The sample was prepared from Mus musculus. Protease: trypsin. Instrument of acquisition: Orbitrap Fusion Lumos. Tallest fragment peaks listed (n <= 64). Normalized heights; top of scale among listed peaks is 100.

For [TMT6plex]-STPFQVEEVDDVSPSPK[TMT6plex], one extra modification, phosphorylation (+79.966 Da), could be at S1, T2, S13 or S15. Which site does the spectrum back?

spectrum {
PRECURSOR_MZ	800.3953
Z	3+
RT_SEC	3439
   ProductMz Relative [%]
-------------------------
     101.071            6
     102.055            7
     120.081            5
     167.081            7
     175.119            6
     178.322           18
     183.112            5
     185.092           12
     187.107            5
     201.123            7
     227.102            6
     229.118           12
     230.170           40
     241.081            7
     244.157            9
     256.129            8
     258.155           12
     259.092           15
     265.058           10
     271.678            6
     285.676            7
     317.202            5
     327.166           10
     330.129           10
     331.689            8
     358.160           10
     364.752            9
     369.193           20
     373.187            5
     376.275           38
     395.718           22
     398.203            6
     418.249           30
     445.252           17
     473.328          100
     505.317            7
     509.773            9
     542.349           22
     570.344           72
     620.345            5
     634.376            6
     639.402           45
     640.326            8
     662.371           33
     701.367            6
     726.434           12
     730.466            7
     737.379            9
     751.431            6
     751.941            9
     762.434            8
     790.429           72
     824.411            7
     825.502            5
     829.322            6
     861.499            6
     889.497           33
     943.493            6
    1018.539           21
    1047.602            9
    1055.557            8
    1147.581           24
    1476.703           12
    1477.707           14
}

Supporting ion data: y4++ at 369.193, y3 at 640.326 and y4 at 737.379. Fit: S15, not S13. The assignment to S15 agrees with b4 at 662.371, b5 at 790.429 and b6 at 889.497, while the assignment to T2 does not. Agreement with b4 at 662.371, b5 at 790.429 and b6 at 889.497 is found for S15 but not for S1. The site of modification is S15; the peptide is [TMT6plex]-STPFQVEEVDDVSPS[Phospho]PK[TMT6plex].

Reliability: 0.99
Peak annotations:
m/z 101.071: immonium Q
m/z 102.055: immonium E
m/z 120.081: immonium F
m/z 167.081: int(SP-H2O)
m/z 185.092: int(SP)
m/z 187.107: int(VS)
m/z 201.123: int(VE-CO)
m/z 229.118: int(VE)
m/z 230.170: whole tag
m/z 241.081: int(EE-H2O)
m/z 259.092: int(EE)
m/z 265.058: int(PS[Phospho])
m/z 271.678: y3-H3PO4++
m/z 317.202: b1
m/z 330.129: int(VDD)
m/z 358.160: int(VEE)
m/z 369.193: y4++
m/z 373.187: int(PFQ)
m/z 376.275: y1
m/z 418.249: b2
m/z 473.328: y2
m/z 542.349: y3-H3PO4
m/z 634.376: a4
m/z 639.402: y4-H3PO4
m/z 640.326: y3
m/z 662.371: b4
m/z 726.434: y5-H3PO4
m/z 737.379: y4
m/z 762.434: a5
m/z 790.429: b5
m/z 824.411: y5
m/z 825.502: y6-H3PO4
m/z 861.499: a6
m/z 889.497: b6
m/z 1018.539: b7
m/z 1055.557: y8-H3PO4
m/z 1147.581: b8
m/z 1476.703: b11
m/z 1477.707: b11 iso1